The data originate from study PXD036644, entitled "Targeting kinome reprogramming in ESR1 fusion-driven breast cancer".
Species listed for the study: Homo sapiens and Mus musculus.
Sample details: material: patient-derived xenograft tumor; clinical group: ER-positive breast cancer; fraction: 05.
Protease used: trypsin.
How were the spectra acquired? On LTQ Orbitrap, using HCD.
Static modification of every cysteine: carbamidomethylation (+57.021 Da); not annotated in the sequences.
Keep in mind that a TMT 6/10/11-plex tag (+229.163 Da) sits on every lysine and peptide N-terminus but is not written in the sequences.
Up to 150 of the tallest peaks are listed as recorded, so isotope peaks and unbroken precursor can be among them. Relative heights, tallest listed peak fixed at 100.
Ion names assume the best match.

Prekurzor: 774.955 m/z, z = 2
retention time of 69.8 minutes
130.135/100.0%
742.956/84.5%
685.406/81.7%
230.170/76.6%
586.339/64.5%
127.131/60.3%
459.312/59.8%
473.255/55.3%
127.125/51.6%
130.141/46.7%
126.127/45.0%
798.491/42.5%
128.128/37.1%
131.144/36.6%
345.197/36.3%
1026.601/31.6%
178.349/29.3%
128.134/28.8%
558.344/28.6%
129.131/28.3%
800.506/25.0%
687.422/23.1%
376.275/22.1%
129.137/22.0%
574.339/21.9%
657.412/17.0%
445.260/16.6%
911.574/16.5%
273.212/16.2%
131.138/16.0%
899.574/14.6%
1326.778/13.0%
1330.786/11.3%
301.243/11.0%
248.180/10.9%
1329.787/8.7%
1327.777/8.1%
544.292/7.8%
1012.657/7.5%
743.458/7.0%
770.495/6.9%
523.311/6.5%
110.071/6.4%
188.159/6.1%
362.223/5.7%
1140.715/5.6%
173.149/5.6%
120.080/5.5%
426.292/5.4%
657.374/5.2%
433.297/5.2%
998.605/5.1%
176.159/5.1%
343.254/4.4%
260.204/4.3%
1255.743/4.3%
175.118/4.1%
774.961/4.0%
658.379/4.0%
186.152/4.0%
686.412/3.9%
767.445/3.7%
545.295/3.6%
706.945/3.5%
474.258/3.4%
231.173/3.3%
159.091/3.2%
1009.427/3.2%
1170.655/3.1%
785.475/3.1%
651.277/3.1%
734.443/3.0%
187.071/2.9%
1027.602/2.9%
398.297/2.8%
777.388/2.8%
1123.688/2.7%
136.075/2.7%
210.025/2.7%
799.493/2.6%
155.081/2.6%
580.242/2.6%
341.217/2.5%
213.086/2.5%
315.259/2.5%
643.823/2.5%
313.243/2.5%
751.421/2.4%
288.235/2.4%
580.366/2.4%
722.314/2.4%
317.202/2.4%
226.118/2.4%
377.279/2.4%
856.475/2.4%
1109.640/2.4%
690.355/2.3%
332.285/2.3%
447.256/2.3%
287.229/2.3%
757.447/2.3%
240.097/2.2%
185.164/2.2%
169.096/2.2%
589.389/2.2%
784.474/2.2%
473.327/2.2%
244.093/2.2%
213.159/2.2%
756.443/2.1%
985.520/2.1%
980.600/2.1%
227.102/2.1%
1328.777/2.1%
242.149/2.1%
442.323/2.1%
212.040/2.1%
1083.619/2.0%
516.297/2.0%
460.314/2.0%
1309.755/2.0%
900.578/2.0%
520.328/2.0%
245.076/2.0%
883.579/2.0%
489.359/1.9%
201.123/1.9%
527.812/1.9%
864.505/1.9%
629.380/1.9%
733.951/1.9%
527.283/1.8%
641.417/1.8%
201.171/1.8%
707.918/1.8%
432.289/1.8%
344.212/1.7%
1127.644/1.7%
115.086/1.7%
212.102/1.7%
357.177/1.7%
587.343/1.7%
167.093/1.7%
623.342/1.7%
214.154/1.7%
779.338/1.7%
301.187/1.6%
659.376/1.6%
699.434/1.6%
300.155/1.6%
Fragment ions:
- 376.275: y1 +K
- 523.311: y2 +M(ox)
- 751.421: y4 +LD
- 864.505: y5 +I
- 345.197: b1 +D
- 473.255: b2 +Q
- 586.339: b3 +L
- 685.406: b4 +V
- 798.491: b5 +I
- 911.574: b6 +L
- 1026.601: b7 +D
- 459.312: y2-CH4SO
- 574.339: y3-CH4SO
- 687.422: y4-CH4SO
- 800.506: y5-CH4SO
- 899.574: y6-CH4SO
- 1012.657: y7-CH4SO
- 1140.715: y8-CH4SO
- 1109.640: b8-CH4SO
- 317.202: a1
- 445.260: a2
- 558.344: a3
- 657.412: a4
- 770.495: a5
- 883.579: a6
- 998.605: a7
- 742.956: parent-CH4SO 2+
- 774.961: parent 2+
- 341.217: int. QLV
- 230.170: tag ion
- 126.127: reporter ion
- 127.125: reporter ion
- 127.131: reporter ion
- 128.128: reporter ion
- 128.134: reporter ion
- 129.131: reporter ion
- 129.137: reporter ion
- 130.135: reporter ion
- 130.141: reporter ion
- 131.138: reporter ion
- 131.144: reporter ion
- 231.173: tag ion isotope
- 377.279: y1 isotope
- 460.314: y2-CH4SO isotope
- 474.258: b2 isotope
- 587.343: b3 isotope
- 686.412: b4 isotope
- 743.458: parent-CH4SO 2+ isotope
- 799.493: b5 isotope
- 900.578: y6-CH4SO isotope
- 1027.602: b7 isotope
Peptide candidates:
#1 DQLVILDM(ox)K, 99%
Formula: C63[13C]8H123N13[15N]2O20S
Theoretical neutral mass: 1547.8999 Da
Backbone bonds with an ion: 8 of 8
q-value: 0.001
Order taken from the database: none